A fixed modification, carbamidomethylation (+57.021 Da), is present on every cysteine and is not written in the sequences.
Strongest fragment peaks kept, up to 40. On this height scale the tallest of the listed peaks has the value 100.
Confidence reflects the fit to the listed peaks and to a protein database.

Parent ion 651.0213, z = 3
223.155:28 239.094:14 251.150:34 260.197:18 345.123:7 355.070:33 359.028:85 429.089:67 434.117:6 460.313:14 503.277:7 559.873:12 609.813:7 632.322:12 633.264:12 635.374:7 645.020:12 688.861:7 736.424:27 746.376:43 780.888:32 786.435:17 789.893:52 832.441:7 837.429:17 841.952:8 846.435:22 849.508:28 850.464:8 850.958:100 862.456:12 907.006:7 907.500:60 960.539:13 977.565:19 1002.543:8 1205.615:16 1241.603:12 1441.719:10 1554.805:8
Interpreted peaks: {"y2 +IK": 260.20, "y4 +SL": 460.31, "y14(2+)": 786.44, "y15(2+) +Q[Deamidated]": 850.96, "y16(2+) +L": 907.50, "b2 +HL": 251.15, "b9(2+)": 503.28, "b11(2+) +EE": 632.32, "b12(2+) +L": 688.86, "b13(2+) +D": 746.38, "b14(2+) +S": 789.89, "b15(2+) +L": 846.44, "y15-H2O(2+)": 841.95, "b14-H2O(2+)": 780.89, "b15-H2O(2+)": 837.43, "a2": 223.16, "precursor-H2O(3+)": 645.02}
What it could be: {"HLQ[Deamidated]LAIRGDEELDSLIK": "98%"}
Modifications: deamidation on Q3
Molecular formula: C85H143N23O29
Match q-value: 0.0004
Neutral mass: 1950.042 Da
Stretches of unproven order: L4-D9, I16-K17

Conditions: The sample under study is from Homo sapiens. Sample conditions: strain: JVM2; material: nuclear protein extract; genotype: BioID2-SOX11 fusion; treatment: doxycycline 0.1 ug/mL and biotin 50 uM; time: 24 h; extract: streptavidin pull-down of biotinylated proteins. The peptides result from digestion with trypsin. Setup: Orbitrap Fusion Lumos, HCD.